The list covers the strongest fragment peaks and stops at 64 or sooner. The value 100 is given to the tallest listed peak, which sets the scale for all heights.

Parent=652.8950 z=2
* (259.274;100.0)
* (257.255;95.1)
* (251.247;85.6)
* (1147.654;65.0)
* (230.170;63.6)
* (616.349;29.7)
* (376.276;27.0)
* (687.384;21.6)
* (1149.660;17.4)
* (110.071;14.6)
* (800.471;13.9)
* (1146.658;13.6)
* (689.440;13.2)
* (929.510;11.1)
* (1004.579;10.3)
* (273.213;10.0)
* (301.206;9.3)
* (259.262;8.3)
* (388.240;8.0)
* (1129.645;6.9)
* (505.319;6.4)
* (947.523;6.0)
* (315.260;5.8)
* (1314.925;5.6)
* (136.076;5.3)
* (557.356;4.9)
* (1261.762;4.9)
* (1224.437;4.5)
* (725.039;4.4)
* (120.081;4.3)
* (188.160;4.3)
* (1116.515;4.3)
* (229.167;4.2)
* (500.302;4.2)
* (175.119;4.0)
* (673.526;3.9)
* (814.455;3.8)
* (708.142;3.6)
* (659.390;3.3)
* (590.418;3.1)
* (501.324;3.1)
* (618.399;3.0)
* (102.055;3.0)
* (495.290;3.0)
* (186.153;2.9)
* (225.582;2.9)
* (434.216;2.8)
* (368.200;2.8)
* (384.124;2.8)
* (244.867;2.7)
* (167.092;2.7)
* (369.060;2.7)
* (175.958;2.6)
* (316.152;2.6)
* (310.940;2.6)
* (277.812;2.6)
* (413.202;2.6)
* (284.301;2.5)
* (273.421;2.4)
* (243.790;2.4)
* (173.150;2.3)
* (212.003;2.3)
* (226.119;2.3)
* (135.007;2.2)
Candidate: (+229.16)-ASLDAIEK(+229.16), 99%
Theoretical neutral mass: 1303.7753 Da | From protein: carnitine O-palmitoyltransferase (MGAL_10B002135, A0A8B6HC72) | Location: 436-443 | Neutral mass: 1303.775 Da | Order not fixed by the main ion series: none
Peaks accounted for:
102.055 imm. E
230.170 cleaved tag
273.213 a1
301.206 b1
316.152 int(SLD)
376.276 y1
388.240 b2
501.324 b3
505.319 y2
616.349 b4
618.399 y3
659.390 a5
687.384 b5
689.440 y4
800.471 b6
929.510 b7
1004.579 y7

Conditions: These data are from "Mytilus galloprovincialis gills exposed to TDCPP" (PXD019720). In terms of species, the sample is from Mytilus galloprovincialis. enzyme=trypsin. Spectra were acquired on LTQ Orbitrap Elite.